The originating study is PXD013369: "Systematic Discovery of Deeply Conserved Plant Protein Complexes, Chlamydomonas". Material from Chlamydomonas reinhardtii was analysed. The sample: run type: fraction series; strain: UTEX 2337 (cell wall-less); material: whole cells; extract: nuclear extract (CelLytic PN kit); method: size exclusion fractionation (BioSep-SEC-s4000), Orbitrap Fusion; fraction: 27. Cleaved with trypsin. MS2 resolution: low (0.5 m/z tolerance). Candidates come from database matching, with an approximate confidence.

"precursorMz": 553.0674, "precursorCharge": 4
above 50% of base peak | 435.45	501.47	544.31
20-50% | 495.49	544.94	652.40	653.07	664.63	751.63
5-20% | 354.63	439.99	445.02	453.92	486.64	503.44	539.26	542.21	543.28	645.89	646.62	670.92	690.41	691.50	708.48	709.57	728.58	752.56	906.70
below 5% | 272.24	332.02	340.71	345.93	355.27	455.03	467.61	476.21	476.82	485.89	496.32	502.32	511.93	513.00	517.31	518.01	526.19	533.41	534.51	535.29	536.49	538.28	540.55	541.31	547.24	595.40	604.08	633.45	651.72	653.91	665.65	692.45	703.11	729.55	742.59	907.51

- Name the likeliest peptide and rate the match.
    QKPGALLPTPIAAPPVDDRPR (confident, 99%)

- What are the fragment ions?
  y12+++ at 435.45; b9++ at 453.92; y14+++ at 501.47; y4 at 543.28; b6 at 595.40; y19-H2O+++ at 645.89; y12++ at 652.40; b7-NH3 at 691.50; b7-NH3 iso1 at 692.45; b7 at 708.48; b7 iso1 at 709.57; y14++ at 751.63; b9 at 906.70; b9 iso1 at 907.51